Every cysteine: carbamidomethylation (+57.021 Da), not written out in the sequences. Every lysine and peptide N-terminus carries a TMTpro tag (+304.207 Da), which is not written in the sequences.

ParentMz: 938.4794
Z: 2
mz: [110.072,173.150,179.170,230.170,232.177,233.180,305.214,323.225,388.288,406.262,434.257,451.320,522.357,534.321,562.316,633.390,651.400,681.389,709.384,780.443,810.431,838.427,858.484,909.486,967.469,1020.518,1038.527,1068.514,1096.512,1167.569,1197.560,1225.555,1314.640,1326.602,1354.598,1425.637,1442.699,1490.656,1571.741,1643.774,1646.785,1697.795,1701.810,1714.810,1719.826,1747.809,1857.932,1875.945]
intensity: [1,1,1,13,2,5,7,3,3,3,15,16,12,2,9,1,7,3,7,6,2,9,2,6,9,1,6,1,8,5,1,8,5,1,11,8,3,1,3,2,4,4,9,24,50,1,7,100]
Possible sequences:
  EQFEEEQ[Deamidated]EAK (high)
Molecular formula: C69[13C]14H128N14[15N]4O30 | Precursor error: +2.5 ppm | Matched intensity: 67% | Bonds covered: 9 of 9 | Precursor neutral mass: 1874.944 Da
Ion assignments:
- tag ion, 305.214
- a1+, 406.262
- b1+, 434.257
- y1+, 451.320
- y2+, 522.357
- a2+, 534.321
- b2+, 562.316
- y3-H2O+, 633.390
- y3+, 651.400
- a3+, 681.389
- b3+, 709.384
- y4+, 780.443
- a4+, 810.431
- b4+, 838.427
- y5+, 909.486
- b5+, 967.469
- y6-H2O+, 1020.518
- y6+, 1038.527
- a6+, 1068.514
- b6+, 1096.512
- y7+, 1167.569
- a7+, 1197.560
- b7+, 1225.555
- y8+, 1314.640
- a8+, 1326.602
- b8+, 1354.598
- b9+, 1425.637
- y9+, 1442.699
- precursor+, 1875.945

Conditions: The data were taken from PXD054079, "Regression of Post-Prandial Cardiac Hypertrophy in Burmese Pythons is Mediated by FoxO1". The material is from Python bivittatus. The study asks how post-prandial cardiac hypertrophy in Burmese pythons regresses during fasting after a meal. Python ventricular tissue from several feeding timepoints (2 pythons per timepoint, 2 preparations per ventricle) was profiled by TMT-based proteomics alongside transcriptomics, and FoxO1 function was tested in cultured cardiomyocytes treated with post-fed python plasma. Sample details: material: heart ventricle tissue; mixed: pooled feeding timepoints (TMT multiplex). Protein digestion was performed with trypsin. Instrument for these spectra: Q Exactive HF-X. Fragment m/z values are singly charged equivalents where a charge could be assigned, and as recorded otherwise.